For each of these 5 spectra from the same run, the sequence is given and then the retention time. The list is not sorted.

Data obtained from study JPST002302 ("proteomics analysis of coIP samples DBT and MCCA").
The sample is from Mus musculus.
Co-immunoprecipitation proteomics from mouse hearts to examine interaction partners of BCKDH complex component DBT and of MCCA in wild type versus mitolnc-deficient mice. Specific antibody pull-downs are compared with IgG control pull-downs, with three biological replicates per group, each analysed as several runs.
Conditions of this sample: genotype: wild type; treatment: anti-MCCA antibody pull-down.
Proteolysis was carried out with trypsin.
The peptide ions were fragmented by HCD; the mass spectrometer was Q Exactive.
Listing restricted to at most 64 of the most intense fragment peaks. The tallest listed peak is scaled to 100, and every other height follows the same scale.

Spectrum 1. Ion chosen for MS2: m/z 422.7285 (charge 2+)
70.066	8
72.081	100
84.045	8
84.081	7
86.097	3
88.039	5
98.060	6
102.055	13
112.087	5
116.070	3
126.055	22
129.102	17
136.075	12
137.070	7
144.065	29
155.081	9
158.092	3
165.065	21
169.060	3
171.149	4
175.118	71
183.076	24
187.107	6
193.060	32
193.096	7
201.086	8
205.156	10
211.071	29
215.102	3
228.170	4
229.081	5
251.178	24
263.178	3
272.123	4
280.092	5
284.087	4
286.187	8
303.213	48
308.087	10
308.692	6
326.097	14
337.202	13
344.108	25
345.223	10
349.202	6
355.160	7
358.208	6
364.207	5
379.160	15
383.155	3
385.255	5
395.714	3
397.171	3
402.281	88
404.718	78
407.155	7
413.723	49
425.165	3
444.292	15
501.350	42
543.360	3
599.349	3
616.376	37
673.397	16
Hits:
  [Acetyl]-EGDVVKR, probability 85%
  anything else, probability 15%
Ions assigned: 72.081 -> immonium V; 84.045 -> immonium E-H2O; 84.081 -> immonium K-NH3; 88.039 -> immonium D; 102.055 -> immonium E; 112.087 -> immonium R-NH3; 144.065 -> a_1; 158.092 -> y_1-NH3; 175.118 -> y_1; 187.107 -> int DV-CO; 201.086 -> a_2; 211.071 -> b_2-H2O; 215.102 -> int DV; 228.170 -> int VK; 229.081 -> b_2; 251.178 -> y_4^2; 272.123 -> int GDV; 286.187 -> y_2-NH3; 303.213 -> y_2; 308.692 -> y_5^2; 326.097 -> b_3-H2O; 337.202 -> y_6^2; 344.108 -> b_3; 385.255 -> y_3-NH3; 402.281 -> y_3; 413.723 -> prec-H2O^2; 425.165 -> b_4-H2O; 501.350 -> y_4; 599.349 -> y_5-NH3; 616.376 -> y_5; 673.397 -> y_6
RT (min): 6.3

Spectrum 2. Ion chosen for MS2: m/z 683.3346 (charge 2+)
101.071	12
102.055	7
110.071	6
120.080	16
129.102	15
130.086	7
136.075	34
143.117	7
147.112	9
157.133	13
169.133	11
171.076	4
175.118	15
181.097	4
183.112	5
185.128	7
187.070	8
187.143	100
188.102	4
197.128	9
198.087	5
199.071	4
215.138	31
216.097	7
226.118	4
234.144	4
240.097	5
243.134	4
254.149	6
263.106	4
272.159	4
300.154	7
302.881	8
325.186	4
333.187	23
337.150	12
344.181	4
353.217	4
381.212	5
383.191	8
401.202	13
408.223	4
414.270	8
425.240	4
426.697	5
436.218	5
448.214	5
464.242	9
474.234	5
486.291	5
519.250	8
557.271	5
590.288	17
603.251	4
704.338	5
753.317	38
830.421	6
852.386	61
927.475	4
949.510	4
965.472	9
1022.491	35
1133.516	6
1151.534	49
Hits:
  TIEGIVM[Dioxidation]AADSAR, probability 90%
Ions assigned: 102.055 -> immonium E; 175.118 -> y_1; 187.070 -> int EG; 187.143 -> a_2; 197.128 -> b_2-H2O; 215.138 -> b_2; 243.134 -> int IE; 263.106 -> int VM[Dioxidation]; 300.154 -> int IEG; 333.187 -> y_3; 344.181 -> b_3; 383.191 -> b_4-H2O; 401.202 -> b_4; 426.697 -> y_8^2; 448.214 -> y_4; 474.234 -> y_9-H2O^2; 519.250 -> y_5; 590.288 -> y_6; 753.317 -> y_7; 852.386 -> y_8; 965.472 -> y_9; 1022.491 -> y_10; 1133.516 -> y_11-H2O; 1151.534 -> y_11
RT (min): 24.8

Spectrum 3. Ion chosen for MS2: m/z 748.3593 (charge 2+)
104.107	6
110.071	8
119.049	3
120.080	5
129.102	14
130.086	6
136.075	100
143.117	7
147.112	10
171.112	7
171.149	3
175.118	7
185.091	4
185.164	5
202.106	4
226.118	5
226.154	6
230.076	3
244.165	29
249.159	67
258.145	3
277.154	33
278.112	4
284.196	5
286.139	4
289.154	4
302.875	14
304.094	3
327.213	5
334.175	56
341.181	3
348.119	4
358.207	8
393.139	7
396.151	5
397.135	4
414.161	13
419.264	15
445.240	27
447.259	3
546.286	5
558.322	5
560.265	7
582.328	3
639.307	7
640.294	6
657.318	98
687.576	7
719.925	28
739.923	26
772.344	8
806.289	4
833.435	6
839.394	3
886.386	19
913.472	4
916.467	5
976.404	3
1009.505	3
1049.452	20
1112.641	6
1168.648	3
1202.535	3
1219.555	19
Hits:
  YLGLYNDPN[Deamidated]SNPK, probability 99%
Ions assigned: 129.102 -> y_1-H2O; 130.086 -> y_1-NH3; 136.075 -> immonium Y; 143.117 -> int LG-CO; 147.112 -> y_1; 171.112 -> int LG; 226.154 -> y_2-H2O; 230.076 -> int ND; 244.165 -> y_2; 249.159 -> a_2; 277.154 -> b_2; 278.112 -> int YN; 284.196 -> int LGL; 334.175 -> b_3; 341.181 -> y_3-NH3; 358.207 -> y_3; 393.139 -> int YND; 414.161 -> int PN[Deamidated]SN; 419.264 -> a_4; 445.240 -> y_4; 447.259 -> b_4; 560.265 -> y_5; 639.307 -> y_6-H2O; 640.294 -> y_6-NH3; 657.318 -> y_6; 772.344 -> y_7; 839.394 -> b_7; 886.386 -> y_8; 1049.452 -> y_9; 1202.535 -> y_11-NH3; 1219.555 -> y_11
RT (min): 19.7

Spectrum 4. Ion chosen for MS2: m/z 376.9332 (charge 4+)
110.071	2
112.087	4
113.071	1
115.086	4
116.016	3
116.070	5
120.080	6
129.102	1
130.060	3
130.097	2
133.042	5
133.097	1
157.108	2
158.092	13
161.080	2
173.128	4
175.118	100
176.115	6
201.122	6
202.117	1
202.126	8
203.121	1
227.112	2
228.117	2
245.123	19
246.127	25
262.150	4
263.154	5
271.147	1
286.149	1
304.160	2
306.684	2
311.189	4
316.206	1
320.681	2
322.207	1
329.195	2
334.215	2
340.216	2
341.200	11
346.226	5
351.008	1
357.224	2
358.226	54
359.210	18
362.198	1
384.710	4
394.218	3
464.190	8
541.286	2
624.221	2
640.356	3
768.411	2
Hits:
  KGAHFVQLC[Carbamidomethyl]C[Carbamidomethyl]Q[Deamidated]R, probability 99%
Ions assigned: 110.071 -> immonium H; 112.087 -> immonium R-NH3; 120.080 -> b_3-H2O^2; 133.042 -> immonium C(cam); 157.108 -> y_1-H2O; 158.092 -> y_1-NH3; 175.118 -> y_1; 271.147 -> b_5^2; 286.149 -> y_2-H2O; 304.160 -> y_2; 320.681 -> b_6^2; 384.710 -> b_7^2; 394.218 -> b_4; 464.190 -> y_3; 541.286 -> b_5; 624.221 -> y_4; 640.356 -> b_6; 768.411 -> b_7
RT (min): 11.5

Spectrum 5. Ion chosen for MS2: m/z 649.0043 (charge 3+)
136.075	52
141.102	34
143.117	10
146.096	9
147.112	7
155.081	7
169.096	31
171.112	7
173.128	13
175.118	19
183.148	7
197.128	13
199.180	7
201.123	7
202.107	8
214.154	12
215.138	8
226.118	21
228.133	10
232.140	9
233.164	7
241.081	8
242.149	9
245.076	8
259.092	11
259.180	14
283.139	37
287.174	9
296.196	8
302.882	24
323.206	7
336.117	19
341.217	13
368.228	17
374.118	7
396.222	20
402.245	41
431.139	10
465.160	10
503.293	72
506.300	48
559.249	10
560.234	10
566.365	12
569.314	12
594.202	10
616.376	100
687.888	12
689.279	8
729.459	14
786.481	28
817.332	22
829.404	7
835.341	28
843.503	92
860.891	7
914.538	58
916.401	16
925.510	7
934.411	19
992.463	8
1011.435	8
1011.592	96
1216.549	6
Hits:
  QLYGDEEVPAGGIITGIGR, probability 99%
Ions assigned: 136.075 -> immonium Y; 141.102 -> int PA-CO; 143.117 -> int GI-CO; 169.096 -> int PA; 171.112 -> int GI; 175.118 -> y_1; 197.128 -> int VP; 214.154 -> a_2; 215.138 -> int IT; 226.118 -> int PAG; 228.133 -> int GGI; 232.140 -> y_2; 241.081 -> int EE-H2O; 242.149 -> b_2; 245.076 -> int DE; 259.092 -> int EE; 283.139 -> int PAGG; 336.117 -> int YGD; 341.217 -> int GGII; 374.118 -> int DEE; 396.222 -> int PAGGI; 402.245 -> y_4; 431.139 -> int GDEE; 465.160 -> int YGDE; 503.293 -> y_5; 506.300 -> y_11^2; 559.249 -> b_5-H2O; 560.234 -> b_5-NH3; 616.376 -> y_6; 689.279 -> b_6-NH3; 729.459 -> y_7; 786.481 -> y_8; 817.332 -> b_7-H2O; 835.341 -> b_7; 843.503 -> y_9; 914.538 -> y_10; 916.401 -> b_8-H2O; 934.411 -> b_8; 1011.592 -> y_11; 1216.549 -> b_12
RT (min): 27.5